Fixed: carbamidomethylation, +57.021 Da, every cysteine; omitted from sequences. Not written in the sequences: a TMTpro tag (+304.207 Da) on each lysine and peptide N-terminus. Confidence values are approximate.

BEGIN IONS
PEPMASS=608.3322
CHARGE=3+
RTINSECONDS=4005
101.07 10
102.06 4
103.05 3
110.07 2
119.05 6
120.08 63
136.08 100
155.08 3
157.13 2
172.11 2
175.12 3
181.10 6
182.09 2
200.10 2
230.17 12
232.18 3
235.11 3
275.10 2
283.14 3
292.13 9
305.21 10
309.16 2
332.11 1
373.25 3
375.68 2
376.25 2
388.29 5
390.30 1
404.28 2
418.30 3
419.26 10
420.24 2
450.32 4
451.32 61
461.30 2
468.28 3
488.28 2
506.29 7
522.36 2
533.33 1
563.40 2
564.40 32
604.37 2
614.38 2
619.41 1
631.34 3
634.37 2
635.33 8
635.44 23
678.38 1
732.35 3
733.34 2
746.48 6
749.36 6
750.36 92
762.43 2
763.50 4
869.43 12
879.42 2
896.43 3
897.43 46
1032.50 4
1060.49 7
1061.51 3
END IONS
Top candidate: NSEDFYQALK [firm]
Molecular formula: C70[13C]14H129N15[15N]4O25
Mass error: -0.6 ppm
Bond coverage: 9 of 9
Stretches of unproven order: none
Fragment assignments:
immonium Q 101.07
immonium E 102.06
immonium F 120.08
immonium Y 136.08
internal-QA-CO 172.11
internal-QA 200.10
internal-YQ 292.13
cleaved tag 305.21
internal-SED 332.11
b1 419.26
y1 451.32
b2-H2O 488.28
b2 506.29
y2 564.40
b3 635.33
y3 635.44
b4-H2O 732.35
b4-NH3 733.34
y4-NH3 746.48
b4 750.36
y4 763.50
a5 869.43
b5-H2O 879.42
b5 897.43
a6 1032.50
b6 1060.49

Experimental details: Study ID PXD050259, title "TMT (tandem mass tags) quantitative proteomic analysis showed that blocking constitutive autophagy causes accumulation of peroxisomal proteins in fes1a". The sample was taken from Arabidopsis thaliana. Digestion of the proteins employed trypsin. The instrument in this experiment was Q Exactive HF; ions were fragmented by HCD.